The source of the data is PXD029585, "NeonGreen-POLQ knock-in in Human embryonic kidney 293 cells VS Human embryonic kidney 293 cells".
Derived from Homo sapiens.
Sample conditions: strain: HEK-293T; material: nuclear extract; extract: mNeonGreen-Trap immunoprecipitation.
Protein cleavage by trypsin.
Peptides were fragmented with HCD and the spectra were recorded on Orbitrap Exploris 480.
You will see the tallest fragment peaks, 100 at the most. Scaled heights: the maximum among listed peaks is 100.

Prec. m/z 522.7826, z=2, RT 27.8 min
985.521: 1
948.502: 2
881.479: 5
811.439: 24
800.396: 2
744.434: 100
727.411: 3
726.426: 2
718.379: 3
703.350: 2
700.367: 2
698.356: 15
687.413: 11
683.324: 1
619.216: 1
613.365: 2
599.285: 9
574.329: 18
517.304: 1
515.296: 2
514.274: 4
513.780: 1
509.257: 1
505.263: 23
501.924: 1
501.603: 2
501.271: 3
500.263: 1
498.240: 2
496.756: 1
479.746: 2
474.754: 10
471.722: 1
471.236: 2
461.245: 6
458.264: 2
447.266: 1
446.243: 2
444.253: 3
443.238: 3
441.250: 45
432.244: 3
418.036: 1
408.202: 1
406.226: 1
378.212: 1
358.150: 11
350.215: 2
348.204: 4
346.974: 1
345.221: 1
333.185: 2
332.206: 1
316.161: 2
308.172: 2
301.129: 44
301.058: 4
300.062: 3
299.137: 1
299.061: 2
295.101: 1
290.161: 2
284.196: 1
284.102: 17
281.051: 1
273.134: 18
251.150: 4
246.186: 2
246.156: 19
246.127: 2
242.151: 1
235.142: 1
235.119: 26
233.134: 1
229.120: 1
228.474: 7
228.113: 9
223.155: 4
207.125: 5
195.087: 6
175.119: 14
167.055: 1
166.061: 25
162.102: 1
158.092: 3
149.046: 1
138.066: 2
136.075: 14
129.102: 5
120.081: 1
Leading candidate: YHGILQASR
Est. probability: 99%
PTMs: none; Theoretical neutral mass: 1043.5512 Da; Error: -0.6 ppm; Bonds covered: 7 of 8; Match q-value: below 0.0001; Protein's organism: Homo sapiens; Observed mass: 1043.551 Da
Ion assignments: 175.12 y1+ +R, 333.19 y3+ +AS, 461.25 y4+ +Q, 574.33 y5+ +L, 687.41 y6+ +I, 744.43 y7+ +G, 441.25 y8++ +H, 301.13 b2+ +YH, 358.15 b3+ +G, 471.24 b4+ +I, 158.09 y1-NH3+, 316.16 y3-NH3+, 443.24 y4-H2O+, 726.43 y7-H2O+, 727.41 y7-NH3+, 432.24 y8-H2O++, 273.13 a2+, 513.78 precursor-H2O++, 195.09 int HG, 242.15 int LQ, 284.20 int GIL, 308.17 int HGI, 136.08 imm(Y)